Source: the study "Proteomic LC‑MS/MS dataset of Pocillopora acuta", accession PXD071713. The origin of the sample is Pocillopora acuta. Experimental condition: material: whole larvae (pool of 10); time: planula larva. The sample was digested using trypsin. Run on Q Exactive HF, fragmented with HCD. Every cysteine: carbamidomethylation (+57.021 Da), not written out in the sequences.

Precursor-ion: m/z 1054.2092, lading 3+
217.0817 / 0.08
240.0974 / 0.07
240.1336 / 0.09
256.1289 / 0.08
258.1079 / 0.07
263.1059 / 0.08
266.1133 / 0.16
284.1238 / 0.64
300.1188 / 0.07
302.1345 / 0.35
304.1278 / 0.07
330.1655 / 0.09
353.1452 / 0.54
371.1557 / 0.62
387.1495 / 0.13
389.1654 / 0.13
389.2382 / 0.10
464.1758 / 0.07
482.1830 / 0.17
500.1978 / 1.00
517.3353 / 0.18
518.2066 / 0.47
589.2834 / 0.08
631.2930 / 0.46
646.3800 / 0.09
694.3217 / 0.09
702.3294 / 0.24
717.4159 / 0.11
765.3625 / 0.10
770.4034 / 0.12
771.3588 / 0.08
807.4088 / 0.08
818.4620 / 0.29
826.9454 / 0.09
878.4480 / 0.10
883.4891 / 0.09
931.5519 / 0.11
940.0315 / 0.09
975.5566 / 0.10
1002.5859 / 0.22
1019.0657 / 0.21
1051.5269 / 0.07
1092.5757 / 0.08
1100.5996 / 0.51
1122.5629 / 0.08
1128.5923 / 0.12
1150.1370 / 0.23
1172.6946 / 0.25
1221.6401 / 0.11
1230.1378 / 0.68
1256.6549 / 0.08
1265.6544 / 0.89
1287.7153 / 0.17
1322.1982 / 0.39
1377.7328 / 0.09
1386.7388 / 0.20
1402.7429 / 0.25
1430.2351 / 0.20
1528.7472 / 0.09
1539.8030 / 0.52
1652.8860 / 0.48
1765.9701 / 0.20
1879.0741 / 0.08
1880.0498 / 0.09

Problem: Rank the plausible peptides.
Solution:
#1 (ac)-ASTSELACVYSALILHDDGIAITAEKIEK [0.99]

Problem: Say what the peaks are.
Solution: y3 = 389.24, y4 = 517.34, y5 = 646.38, y6 = 717.42, y7 = 818.46, y8 = 931.55, y9 = 1002.59, y11 = 1172.69, y12 = 1287.72, y13 = 1402.74, y14 = 1539.80, y14 2+ = 770.40, y15 = 1652.89, y15 2+ = 826.95, y16 = 1765.97, y16 2+ = 883.49, y17 = 1879.07, y17 2+ = 940.03, y18 2+ = 975.56, y19 2+ = 1019.07, y20 2+ = 1100.60, y21 2+ = 1150.14, y22 2+ = 1230.14, y23 2+ = 1265.65, y24 2+ = 1322.20, y25 2+ = 1386.74, y26 2+ = 1430.24, b3 = 302.13, b4 = 389.17, b5 = 518.21, b6 = 631.29, b7 = 702.33, y22-NH3 2+ = 1221.64, y23-H2O 2+ = 1256.65, y25-H2O 2+ = 1377.73, b3-H2O = 284.12, b4-H2O = 371.16, b5-H2O = 500.20, internal-SE = 217.08, internal-SEL = 330.17

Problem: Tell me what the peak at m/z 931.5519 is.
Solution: m/z 931.5519 is due to y8, that is, the last 8 residues (ITAEKIEK), charge 1+.

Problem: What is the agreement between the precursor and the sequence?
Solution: Using the theoretical m/z of 1054.2076, one obtains an error of +1.5 ppm.

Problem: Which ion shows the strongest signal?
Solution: mz=500.1978; ion=b5-H2O; description=the first 5 residues (ASTSE), charge 1+ after loss of water